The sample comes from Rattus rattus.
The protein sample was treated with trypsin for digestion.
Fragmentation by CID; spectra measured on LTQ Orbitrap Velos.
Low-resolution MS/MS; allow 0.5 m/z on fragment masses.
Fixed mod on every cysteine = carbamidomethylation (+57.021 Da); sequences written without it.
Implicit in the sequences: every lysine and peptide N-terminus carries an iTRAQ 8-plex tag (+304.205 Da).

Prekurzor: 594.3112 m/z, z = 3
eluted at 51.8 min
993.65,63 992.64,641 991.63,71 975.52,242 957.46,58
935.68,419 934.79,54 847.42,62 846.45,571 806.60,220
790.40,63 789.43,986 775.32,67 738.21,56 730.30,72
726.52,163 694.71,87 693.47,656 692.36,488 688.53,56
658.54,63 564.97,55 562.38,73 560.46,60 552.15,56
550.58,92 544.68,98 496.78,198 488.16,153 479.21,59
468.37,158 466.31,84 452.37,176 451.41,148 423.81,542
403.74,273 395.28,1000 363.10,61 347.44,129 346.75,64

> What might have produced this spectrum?
1) FQLLEGPPESM[+15.9949]GR (prob. 99%)

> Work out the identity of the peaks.
- 466.31: y4
- 692.36: y6 +PE
- 346.75: y6++
- 789.43: y7 +P
- 395.28: y7++
- 846.45: y8 +G
- 423.81: y8++
- 975.52: y9 +E
- 452.37: b1 +F
- 693.47: b3 +QL
- 806.60: b4 +L
- 935.68: b5 +E
- 468.37: b5++
- 992.64: b6 +G
- 496.78: b6++
- 658.54: b9++ +PPE
- 957.46: y9-H2O
- 562.38: b2-H2O
- 488.16: y9++ or b6-H2O++
- 790.40: y7 13C
- 847.42: y8 13C
- 993.65: b6 13C